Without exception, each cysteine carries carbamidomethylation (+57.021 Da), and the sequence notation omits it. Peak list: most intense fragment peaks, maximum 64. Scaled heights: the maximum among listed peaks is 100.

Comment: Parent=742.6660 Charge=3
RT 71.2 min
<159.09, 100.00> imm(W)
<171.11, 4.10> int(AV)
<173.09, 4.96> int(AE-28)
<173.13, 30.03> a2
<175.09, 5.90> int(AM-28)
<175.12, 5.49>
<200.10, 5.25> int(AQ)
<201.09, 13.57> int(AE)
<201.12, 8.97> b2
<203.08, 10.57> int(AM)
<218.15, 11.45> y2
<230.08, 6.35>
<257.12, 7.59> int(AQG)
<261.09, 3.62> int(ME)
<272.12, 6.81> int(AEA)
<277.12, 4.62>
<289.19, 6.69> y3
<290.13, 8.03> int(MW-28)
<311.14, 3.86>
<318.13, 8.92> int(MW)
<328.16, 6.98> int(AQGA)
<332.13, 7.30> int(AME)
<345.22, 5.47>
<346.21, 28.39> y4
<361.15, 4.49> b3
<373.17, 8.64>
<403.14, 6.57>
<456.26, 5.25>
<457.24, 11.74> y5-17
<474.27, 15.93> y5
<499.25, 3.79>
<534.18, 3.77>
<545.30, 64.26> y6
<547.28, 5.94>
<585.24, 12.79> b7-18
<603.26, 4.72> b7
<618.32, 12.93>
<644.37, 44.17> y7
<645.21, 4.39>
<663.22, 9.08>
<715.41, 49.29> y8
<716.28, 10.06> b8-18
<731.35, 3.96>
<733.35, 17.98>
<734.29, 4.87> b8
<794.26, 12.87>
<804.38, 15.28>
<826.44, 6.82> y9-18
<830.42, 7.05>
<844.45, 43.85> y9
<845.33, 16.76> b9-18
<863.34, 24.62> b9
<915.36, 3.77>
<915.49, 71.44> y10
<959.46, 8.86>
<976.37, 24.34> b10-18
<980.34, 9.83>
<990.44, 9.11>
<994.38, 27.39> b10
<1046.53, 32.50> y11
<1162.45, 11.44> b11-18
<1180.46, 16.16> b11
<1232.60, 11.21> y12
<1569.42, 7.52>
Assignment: TVCGGGAMEMWMAEAVAQGAAK 99%
Mods: only the fixed ones | Theoretical neutral mass: 2224.9738 Da | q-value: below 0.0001 | Observed mass: 2224.976 Da

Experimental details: The analysed material came from Schistosoma mansoni. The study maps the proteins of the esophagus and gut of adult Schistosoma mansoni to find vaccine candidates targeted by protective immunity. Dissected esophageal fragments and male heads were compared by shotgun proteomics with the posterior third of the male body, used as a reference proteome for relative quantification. Recorded for this sample: material: esophageal fragment; time: adult, 45 days after mouse infection. The proteins were cleaved with trypsin.